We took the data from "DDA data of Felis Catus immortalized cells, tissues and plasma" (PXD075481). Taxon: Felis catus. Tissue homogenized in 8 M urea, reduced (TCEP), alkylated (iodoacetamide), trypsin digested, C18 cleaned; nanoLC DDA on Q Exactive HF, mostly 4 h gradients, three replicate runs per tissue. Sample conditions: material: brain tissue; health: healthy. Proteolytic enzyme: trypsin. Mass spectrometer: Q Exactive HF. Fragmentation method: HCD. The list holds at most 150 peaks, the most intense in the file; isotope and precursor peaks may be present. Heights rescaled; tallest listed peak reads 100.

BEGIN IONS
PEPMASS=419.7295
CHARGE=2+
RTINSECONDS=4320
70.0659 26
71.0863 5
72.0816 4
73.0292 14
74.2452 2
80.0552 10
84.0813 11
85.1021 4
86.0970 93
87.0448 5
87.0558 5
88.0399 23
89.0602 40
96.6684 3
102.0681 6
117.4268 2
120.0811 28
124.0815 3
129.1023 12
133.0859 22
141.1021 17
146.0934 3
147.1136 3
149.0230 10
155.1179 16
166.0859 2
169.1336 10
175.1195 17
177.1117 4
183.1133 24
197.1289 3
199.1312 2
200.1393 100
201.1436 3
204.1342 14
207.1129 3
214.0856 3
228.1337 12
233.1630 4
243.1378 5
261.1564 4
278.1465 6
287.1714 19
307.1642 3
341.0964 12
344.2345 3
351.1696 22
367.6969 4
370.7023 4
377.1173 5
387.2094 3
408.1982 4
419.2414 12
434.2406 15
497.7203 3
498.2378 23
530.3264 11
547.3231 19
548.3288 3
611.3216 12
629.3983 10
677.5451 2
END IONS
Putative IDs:
- NILFM(+15.99)GK | 99%
Modifications: oxidation on M5; Precursor mass error: +3.1 ppm; Intensity explained: 51%; From protein: Serpin domain-containing protein (SERPINA4, A0ABI7Y024); Position in protein: 472-478; Observed mass: 837.444 Da
Peak assignments:
| m/z | ion |
|---|---|
| 84.0813 | imm K-NH3 |
| 86.0970 | imm L/I |
| 87.0558 | a1 |
| 120.0811 | imm F |
| 129.1023 | y1-H2O |
| 147.1136 | y1 |
| 200.1393 | a2 |
| 201.1436 | a2 isotope |
| 204.1342 | y2 |
| 228.1337 | b2 |
| 287.1714 | y3-CH4SO |
| 351.1696 | y3 |
| 408.1982 | internal-LFM(+15.99) |
| 434.2406 | y4-CH4SO |
| 498.2378 | y4 |
| 547.3231 | y5-CH4SO |
| 548.3288 | y5-CH4SO isotope |
| 611.3216 | y5 |